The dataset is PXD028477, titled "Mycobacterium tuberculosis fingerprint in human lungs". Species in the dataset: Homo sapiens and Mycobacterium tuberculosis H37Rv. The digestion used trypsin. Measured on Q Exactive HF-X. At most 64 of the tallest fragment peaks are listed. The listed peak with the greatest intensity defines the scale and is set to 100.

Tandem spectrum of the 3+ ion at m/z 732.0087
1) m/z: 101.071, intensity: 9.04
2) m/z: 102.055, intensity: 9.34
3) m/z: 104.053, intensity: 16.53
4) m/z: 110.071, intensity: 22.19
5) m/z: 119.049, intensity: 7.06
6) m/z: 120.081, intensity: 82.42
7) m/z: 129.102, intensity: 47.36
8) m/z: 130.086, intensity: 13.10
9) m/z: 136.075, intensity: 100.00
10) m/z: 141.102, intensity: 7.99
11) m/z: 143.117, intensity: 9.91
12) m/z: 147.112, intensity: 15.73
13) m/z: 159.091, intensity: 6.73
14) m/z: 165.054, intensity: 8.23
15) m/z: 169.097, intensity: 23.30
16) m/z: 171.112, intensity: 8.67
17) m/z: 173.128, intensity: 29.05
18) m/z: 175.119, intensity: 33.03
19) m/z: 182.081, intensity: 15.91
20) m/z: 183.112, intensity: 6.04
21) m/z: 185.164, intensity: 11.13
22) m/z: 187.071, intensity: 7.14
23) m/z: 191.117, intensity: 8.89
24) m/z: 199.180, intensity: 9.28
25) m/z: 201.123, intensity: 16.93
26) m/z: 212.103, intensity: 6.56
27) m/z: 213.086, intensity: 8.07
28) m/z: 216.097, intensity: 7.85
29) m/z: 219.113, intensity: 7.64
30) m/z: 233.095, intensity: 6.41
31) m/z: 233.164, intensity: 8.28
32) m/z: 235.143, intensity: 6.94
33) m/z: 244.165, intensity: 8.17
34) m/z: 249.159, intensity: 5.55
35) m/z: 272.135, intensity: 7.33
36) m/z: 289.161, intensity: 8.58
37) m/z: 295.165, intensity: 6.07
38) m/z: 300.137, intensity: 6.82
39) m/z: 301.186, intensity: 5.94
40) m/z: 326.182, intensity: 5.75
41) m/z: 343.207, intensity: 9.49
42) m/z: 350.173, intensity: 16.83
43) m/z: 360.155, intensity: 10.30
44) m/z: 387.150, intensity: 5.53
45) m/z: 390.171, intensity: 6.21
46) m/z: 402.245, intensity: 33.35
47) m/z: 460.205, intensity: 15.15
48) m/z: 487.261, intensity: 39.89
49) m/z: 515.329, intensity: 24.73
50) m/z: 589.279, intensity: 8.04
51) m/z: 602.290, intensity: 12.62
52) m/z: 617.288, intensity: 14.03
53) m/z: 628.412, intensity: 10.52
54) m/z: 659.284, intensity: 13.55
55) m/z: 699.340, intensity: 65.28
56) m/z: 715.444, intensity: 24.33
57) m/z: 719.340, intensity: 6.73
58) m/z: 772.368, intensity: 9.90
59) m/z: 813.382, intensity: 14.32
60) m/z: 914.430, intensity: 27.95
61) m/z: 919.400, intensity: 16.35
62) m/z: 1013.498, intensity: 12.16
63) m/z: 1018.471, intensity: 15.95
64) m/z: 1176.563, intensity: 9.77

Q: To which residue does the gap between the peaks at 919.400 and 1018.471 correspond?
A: Gap 99.071: valine (V), residue mass 99.068.

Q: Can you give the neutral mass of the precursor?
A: Mass (neutral) 2193.004 Da, computed as (m/z − 1.00728) × 3.

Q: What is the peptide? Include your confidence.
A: PAMPFDLM[Oxidation]VYVTNPDGSPAR [high]

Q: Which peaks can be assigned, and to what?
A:
- immonium M, 104.053
- immonium F, 120.081
- immonium Y, 136.075
- a2+, 141.102
- b2+, 169.097
- internal-VT-CO, 173.128
- y1+, 175.119
- internal-VT-H2O, 183.112
- internal-VT, 201.123
- internal-NP, 212.103
- internal-PD, 213.086
- internal-TN, 216.097
- b3+, 300.137
- y3-NH3+, 326.182
- y3+, 343.207
- y7++, 350.173
- internal-PFD, 360.155
- y5+, 487.261
- y6+, 602.290
- b6+, 659.284
- y7+, 699.340
- internal-PFDLM[Oxidation]V, 719.340
- b7+, 772.368
- y8+, 813.382
- y9+, 914.430
- b8+, 919.400
- y10+, 1013.498
- b9+, 1018.471
- y11+, 1176.563

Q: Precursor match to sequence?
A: Expected m/z 732.0151; deviation -8.7 ppm.